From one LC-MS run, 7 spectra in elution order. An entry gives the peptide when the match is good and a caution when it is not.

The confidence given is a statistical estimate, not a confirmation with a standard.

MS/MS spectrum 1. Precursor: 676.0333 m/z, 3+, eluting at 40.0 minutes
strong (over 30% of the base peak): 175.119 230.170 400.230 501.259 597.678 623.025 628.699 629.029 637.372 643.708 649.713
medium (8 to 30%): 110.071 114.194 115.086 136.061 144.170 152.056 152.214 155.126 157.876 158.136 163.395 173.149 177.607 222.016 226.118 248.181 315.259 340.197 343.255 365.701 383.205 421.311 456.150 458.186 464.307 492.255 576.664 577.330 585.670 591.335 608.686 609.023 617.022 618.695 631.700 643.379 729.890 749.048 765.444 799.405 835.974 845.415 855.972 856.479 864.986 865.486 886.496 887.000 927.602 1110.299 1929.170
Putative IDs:
* (+229.16)-LK(+229.16)GTS(+79.97)PSSSSRPQR (80%)
Annotation: 175.12 [y1]; 230.17 [cleaved tag]; 315.26 [a1]; 343.26 [b1]; 365.70 [y6 2+]; 383.21 [y3-NH3]; 400.23 [y3]; 464.31 [b5-H3PO4 2+]; 492.26 [y9-H2O 2+]; 501.26 [y9 2+]; 643.38 [precursor-H3PO4 3+]; 927.60 [b5-H3PO4]

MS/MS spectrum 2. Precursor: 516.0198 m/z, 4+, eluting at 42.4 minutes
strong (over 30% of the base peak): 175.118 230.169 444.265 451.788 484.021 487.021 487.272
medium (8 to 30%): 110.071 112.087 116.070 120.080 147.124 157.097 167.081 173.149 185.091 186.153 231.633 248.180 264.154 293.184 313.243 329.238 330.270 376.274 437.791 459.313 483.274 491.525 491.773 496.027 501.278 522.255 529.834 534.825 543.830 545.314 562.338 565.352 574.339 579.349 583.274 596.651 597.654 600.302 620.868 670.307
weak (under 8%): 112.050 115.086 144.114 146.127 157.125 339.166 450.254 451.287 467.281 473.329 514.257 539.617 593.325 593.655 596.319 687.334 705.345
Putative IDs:
* (+229.16)-VDTK(+229.16)PSATSSS(+79.97)MRR (35%)
* (+229.16)-VDTK(+229.16)PSATS(+79.97)SSMRR (20%)
* (+229.16)-VDTK(+229.16)PSATSS(+79.97)SMRR (20%)
* (+229.16)-VDTK(+229.16)PSAT(+79.97)SSSMRR (15%)
Positional isomers that this scan does not fully resolve.
Species: Homo sapiens
Annotation (top candidate): 112.09 [R-NH3 immonium]; 175.12 [y1]; 230.17 [cleaved tag]; 231.63 [y3 2+]; 329.24 [b1]; 444.27 [b2]; 451.79 [b4 2+]; 491.53 [precursor-H3PO4 4+]; 491.77 [precursor-H3PO4 4+ isotope]; 534.83 [b6-H2O 2+]; 543.83 [b6 2+]; 545.31 [b3]; 574.34 [int(DTK(+229.16))]; 579.35 [b7 2+]; 620.87 [b8-H2O 2+]; 705.35 [y6-H3PO4]

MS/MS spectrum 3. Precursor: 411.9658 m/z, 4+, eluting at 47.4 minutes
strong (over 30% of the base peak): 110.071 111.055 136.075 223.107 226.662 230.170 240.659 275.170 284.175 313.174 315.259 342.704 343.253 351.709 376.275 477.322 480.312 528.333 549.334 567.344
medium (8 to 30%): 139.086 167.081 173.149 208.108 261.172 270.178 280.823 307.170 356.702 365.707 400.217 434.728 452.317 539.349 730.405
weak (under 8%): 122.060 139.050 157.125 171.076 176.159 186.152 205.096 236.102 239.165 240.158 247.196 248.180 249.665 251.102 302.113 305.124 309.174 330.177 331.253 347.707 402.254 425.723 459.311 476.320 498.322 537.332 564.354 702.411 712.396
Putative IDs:
* (+229.16)-LHSYS(+79.97)SPSTK(+229.16) (70%)
* (+229.16)-LHSYSS(+79.97)PSTK(+229.16) (30%)
Positional isomers that this scan does not fully resolve.
Species: Homo sapiens
Annotation (top candidate): 110.07 [H immonium]; 136.08 [Y immonium]; 223.11 [int(SY-CO)]; 230.17 [cleaved tag]; 239.17 [y2 2+]; 240.66 [b2 2+]; 251.10 [int(SY)]; 275.17 [b3-H2O 2+]; 284.18 [b3 2+]; 315.26 [a1]; 343.25 [b1]; 356.70 [b4-H2O 2+]; 365.71 [b4 2+]; 376.28 [y1]; 400.22 [b5-H3PO4 2+]; 452.32 [a2]; 459.31 [y2-H2O]; 477.32 [y2]; 480.31 [b2]; 539.35 [a3]; 549.33 [b3-H2O]; 564.35 [y3]; 567.34 [b3]; 702.41 [a4]; 712.40 [b4-H2O]; 730.41 [b4]

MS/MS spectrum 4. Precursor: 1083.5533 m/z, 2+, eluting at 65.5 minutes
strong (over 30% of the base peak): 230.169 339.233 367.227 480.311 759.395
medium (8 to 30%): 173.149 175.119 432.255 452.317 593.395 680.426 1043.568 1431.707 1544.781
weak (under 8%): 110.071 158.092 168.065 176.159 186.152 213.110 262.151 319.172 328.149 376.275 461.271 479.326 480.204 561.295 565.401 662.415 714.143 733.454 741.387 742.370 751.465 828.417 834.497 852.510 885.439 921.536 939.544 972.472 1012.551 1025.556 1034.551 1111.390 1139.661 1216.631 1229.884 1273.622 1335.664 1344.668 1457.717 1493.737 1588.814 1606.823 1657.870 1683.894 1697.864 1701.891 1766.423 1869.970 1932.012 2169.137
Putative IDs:
* (+229.16)-HIISATSLSTS(+79.97)PTELGSR (98%)
Monoisotopic mass: 2165.0932 Da; Intensity explained: 74%; Bonds covered: 14 of 17; Species: Homo sapiens
Annotation: 110.07 [H immonium]; 158.09 [y1-NH3]; 175.12 [y1]; 230.17 [cleaved tag]; 262.15 [y2]; 319.17 [y3]; 328.15 [int(PTE)]; 339.23 [a1]; 367.23 [b1]; 432.26 [y4]; 452.32 [a2]; 480.31 [b2]; 561.30 [y5]; 565.40 [a3]; 593.40 [b3]; 662.42 [b4-H2O]; 680.43 [b4]; 733.45 [b5-H2O]; 741.39 [y7-H2O]; 742.37 [y7-NH3]; 751.47 [b5]; 759.40 [y7]; 828.42 [y8-H3PO4]; 834.50 [b6-H2O]; 852.51 [b6]; 921.54 [b7-H2O]; 939.54 [b7]; 1139.66 [b9]; 1588.81 [y16-H3PO4]; 1701.89 [y17-H3PO4]

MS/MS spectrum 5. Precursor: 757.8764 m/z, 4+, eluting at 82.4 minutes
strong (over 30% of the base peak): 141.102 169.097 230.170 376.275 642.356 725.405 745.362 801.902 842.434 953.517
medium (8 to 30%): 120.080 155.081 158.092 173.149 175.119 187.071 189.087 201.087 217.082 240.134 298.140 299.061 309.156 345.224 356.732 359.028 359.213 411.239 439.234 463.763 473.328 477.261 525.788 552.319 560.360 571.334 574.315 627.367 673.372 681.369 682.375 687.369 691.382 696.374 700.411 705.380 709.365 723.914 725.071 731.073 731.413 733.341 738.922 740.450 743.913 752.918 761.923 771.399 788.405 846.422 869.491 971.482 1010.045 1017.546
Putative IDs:
* (+229.16)-WQRPSS(+79.97)PPPFLPAASEEAEPAEGLR (70%)
* (+229.16)-WQRPS(+79.97)SPPPFLPAASEEAEPAEGLR (30%)
Positional isomers that this scan does not fully resolve.
Species: Homo sapiens
Annotation (top candidate): 120.08 [F immonium]; 158.09 [y1-NH3]; 175.12 [y1]; 230.17 [cleaved tag]; 240.13 [int(PAA)]; 298.14 [int(AEP)]; 345.22 [y3]; 439.23 [int(PPPF)]; 477.26 [b6-H3PO4 2+]; 525.79 [b7-H3PO4 2+]; 552.32 [int(PPPFL)]; 574.32 [b8-H3PO4 2+]; 642.36 [y6]; 696.37 [b10-H3PO4 2+]; 700.41 [b3]; 745.36 [b10 2+]; 752.92 [b11-H3PO4 2+]; 771.40 [y7]; 801.90 [b11 2+]; 842.43 [y8]; 953.52 [b6-H3PO4]; 971.48 [y9]

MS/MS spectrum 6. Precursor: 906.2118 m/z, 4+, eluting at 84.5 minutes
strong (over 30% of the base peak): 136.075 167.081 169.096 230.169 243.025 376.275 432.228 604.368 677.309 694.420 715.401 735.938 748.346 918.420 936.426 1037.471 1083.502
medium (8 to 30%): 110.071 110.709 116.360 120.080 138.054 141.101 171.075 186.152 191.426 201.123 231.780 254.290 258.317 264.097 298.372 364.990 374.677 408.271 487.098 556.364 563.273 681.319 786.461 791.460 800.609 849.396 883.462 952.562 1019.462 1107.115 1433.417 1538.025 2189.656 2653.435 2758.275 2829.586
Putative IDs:
* (+229.16)-DSMNATSTPAALS(+79.97)PSVLTT(+79.97)PSK(+229.16)IEPMK(+229.16) (70%)
* (+229.16)-DSMNATSTPAALSPS(+79.97)VLTT(+79.97)PSK(+229.16)IEPMK(+229.16) (15%)
Positional isomers that this scan does not fully resolve.
Species: Homo sapiens
Annotation (top candidate): 141.10 [int(PA-CO)]; 169.10 [int(PA)]; 230.17 [cleaved tag]; 376.28 [y1]; 432.23 [b2]; 563.27 [b3]; 604.37 [y3]; 677.31 [b4]; 694.42 [y8 2+]; 715.40 [y4-H2O]; 735.94 [y9-H3PO4 2+]; 748.35 [b5]; 786.46 [y10-H3PO4 2+]; 849.40 [b6]; 918.42 [b7-H2O]; 936.43 [b7]; 1019.46 [b8-H2O]; 1037.47 [b8]

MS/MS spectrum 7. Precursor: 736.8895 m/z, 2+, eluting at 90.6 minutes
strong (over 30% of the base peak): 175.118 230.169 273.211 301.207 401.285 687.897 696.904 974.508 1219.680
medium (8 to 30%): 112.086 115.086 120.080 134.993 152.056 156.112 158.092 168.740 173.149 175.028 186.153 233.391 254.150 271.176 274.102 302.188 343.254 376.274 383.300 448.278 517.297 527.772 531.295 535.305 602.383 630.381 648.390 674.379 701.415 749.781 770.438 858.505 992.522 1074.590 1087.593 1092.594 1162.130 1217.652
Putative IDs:
* (+229.16)-AFS(+79.97)LASADLLR (98%)
Monoisotopic mass: 1471.7639 Da; Intensity explained: 64%; Bonds covered: 6 of 10; Species: Homo sapiens
Annotation: 112.09 [R-NH3 immonium]; 120.08 [F immonium]; 158.09 [y1-NH3]; 175.12 [y1]; 230.17 [cleaved tag]; 271.18 [y2-NH3]; 273.21 [a1]; 274.10 [int(SAD)]; 301.21 [b1]; 401.29 [y3]; 448.28 [b2]; 517.30 [b3-H3PO4]; 630.38 [b4-H3PO4]; 674.38 [y6]; 687.90 [precursor-H3PO4 2+]; 701.42 [b5-H3PO4]; 858.51 [y8]; 974.51 [b8-H3PO4]; 1074.59 [y10-H3PO4]; 1087.59 [b9-H3PO4]

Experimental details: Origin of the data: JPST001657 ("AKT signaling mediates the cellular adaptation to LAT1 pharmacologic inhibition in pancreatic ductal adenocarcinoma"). Organism: Homo sapiens. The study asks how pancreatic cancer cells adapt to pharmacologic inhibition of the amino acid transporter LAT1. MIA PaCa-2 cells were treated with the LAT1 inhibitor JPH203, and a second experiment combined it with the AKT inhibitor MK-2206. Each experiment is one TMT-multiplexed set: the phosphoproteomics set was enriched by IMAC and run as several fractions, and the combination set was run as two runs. The protein sample was treated with trypsin for digestion. Data acquired on Q Exactive.